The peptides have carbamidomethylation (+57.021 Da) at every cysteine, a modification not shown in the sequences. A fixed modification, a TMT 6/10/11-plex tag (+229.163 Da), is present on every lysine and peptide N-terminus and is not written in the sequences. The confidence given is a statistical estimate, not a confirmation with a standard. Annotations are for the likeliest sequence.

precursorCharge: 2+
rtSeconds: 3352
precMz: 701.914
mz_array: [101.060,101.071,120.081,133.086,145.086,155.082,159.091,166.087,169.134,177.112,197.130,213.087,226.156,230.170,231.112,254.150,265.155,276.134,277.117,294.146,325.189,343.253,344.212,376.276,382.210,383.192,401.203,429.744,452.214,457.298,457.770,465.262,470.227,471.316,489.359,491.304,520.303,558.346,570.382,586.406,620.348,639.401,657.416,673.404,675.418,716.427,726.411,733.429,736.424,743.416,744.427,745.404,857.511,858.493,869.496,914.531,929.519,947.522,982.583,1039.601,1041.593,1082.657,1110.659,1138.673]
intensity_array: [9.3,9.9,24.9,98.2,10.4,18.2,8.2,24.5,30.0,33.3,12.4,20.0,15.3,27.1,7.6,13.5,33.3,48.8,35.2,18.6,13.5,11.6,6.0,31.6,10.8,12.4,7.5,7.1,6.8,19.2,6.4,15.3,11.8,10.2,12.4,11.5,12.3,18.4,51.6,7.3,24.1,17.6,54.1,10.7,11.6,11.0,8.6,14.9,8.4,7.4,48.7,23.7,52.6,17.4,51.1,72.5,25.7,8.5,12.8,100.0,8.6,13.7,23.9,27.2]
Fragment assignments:
- 166.087: y1 +F
- 265.155: y2 +V
- 344.212: b1 +N
- 457.298: b2 +L
- 570.382: b3 +I
- 657.416: b4 +S
- 869.496: b6 +PD
- 982.583: b7 +L
- 1039.601: b8 +G
- 1138.673: b9 +V
- 1041.593: y10-H2O
- 639.401: b4-H2O
- 383.192: internal-PDLG
- 120.081: imm. F
- 230.170: tag ion
Potential peptides:
1) NLISPDLGVVF (confidence 99%)
Mods: only the fixed ones
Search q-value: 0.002
Protein: Microtubule-associated protein 1B (Map1b, P15205)
Protein positions: 348-358
Neutral mass: 1401.813 Da

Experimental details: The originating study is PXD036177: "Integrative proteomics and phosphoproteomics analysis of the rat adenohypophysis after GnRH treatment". Sample species: Rattus norvegicus. The sample: material: adenohypophysis; multiplexed conditions: negative control and GnRH (gonadorelin) treated. Peptides were produced with trypsin as the protease. Measured on Q Exactive HF (HCD).